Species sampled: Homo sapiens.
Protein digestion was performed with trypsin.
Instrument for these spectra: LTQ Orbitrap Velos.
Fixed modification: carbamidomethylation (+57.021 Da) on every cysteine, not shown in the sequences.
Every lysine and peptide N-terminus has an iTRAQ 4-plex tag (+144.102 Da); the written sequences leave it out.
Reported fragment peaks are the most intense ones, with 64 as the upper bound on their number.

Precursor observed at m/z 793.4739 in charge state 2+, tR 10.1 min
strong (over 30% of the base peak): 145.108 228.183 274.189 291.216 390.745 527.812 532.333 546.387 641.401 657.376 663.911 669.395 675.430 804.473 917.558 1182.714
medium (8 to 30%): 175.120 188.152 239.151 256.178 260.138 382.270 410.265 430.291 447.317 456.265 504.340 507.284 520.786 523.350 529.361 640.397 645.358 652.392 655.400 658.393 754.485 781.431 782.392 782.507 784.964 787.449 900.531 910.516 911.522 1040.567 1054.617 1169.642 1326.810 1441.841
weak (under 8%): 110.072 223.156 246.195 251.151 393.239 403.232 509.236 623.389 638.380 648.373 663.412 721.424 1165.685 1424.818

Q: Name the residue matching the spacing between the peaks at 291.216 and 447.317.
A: Subtraction gives 156.101, which matches the residue mass of arginine (R) (156.101).

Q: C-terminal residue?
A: That is lysine (K).

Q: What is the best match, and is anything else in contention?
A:
* DKHIEEVRK (0.99)

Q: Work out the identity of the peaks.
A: 291.216 y1, 447.317 y2, 546.387 y3, 675.430 y4, 804.473 y5, 917.558 y6, 1054.617 y7, 527.812 y7++, 1326.810 y8, 663.911 y8++, 260.138 b1, 532.333 b2, 669.395 b3, 911.522 b5, 456.265 b5++, 1040.567 b6, 520.786 b6++, 648.373 b8++, 274.189 y1-NH3, 430.291 y2-NH3, 529.361 y3-NH3, 787.449 y5-NH3, 900.531 y6-NH3, 655.400 y8-NH3++, 504.340 a2, 641.401 a3, 784.964 parent-NH3++, 223.156 internal HI-CO, 228.183 internal VR-CO, 251.151 internal HI, 256.178 internal VR, 382.270 internal KH-CO, 410.265 internal KH, 509.236 internal HIEE, 523.350 internal KHI, 652.392 internal KHIE, 110.072 immonium H, 145.108 intact tag

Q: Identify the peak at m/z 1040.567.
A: That's b6 at m/z 1040.567, in other words the first 6 residues (DKHIEE), charge 1+.